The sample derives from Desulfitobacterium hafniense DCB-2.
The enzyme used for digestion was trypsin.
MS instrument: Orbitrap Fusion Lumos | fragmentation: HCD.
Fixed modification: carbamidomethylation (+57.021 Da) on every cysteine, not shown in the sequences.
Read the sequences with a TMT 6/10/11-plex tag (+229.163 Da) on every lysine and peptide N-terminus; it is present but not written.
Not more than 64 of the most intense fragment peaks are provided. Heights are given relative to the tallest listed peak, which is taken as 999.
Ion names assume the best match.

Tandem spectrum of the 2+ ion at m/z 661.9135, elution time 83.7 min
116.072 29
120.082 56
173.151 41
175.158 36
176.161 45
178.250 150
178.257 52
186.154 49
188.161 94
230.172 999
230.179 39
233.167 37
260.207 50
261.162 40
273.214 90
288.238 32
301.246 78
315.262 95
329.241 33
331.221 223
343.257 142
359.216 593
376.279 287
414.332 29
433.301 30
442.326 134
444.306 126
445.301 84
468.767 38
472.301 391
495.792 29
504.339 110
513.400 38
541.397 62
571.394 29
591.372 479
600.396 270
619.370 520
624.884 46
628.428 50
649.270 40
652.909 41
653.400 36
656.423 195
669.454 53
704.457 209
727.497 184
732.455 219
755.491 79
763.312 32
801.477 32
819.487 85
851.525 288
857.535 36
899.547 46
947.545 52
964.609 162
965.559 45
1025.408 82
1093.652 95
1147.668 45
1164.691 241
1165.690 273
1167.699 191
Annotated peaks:
y1 +K	376.28
y2 +Q	504.34
y3 +S	591.37
y4 +I	704.46
y5 +F	851.53
y6 +I	964.61
b1 +E	359.22
b2 +I	472.30
b3 +F	619.37
b4 +I	732.46
b5 +S	819.49
b6 +Q	947.55
b5-H2O	801.48
a1	331.22
a2	444.31
precursor-H2O++	652.91
precursor-NH3++	653.40
int. IF-CO	233.17
int. IF	261.16
imm F	120.08
intact tag	230.17
What it could be: {"EIFISQK": "99%"}
Modifications: only the fixed ones; Precursor error: +8.5 ppm; Protein match: Ferredoxin (Dhaf_1265, B8G1A7); Taxon: Desulfitobacterium hafniense; Precursor neutral mass: 1321.812 Da